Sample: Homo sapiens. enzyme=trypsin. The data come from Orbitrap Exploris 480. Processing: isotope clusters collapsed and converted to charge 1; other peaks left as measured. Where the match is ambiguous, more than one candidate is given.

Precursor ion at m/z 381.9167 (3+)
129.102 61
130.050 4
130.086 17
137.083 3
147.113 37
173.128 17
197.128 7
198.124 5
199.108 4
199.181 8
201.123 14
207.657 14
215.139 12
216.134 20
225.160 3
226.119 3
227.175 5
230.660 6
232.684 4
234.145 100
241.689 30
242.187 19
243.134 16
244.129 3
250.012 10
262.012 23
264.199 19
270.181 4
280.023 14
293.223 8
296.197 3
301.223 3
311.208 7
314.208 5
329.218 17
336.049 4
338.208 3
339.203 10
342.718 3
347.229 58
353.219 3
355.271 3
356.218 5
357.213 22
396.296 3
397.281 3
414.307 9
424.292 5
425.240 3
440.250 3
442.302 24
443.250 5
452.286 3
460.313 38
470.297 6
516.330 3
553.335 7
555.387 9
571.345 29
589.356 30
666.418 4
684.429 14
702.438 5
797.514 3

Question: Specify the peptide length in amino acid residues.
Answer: 10 amino acid residues.

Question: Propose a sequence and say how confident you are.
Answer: LKSILEILSK, probability 0.99

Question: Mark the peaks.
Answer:
234.15	y2
129.10	y1-H2O
347.23	y3
460.31	y4
147.11	y1
589.36	y5
571.35	y5-H2O
442.30	b4
216.13	y2-H2O
242.19	b2
173.13	int(SI-CO)
329.22	b3
130.09	y1-NH3
243.13	int(LE)
684.43	b6
201.12	int(SI)
215.14	int(LE-CO)
555.39	b5
414.31	a4
199.18	int(IL-CO)
311.21	b3-H2O
230.66	y4^2+
314.21	int(SIL)
702.44	y6
443.25	int(SILE)
227.18	int(IL)
356.22	int(ILE)
424.29	b4-H2O
666.42	b6-H2O
225.16	b2-NH3
301.22	a3
797.51	b7
296.20	int(SIL-H2O)
342.72	b6^2+
338.21	int(ILE-H2O)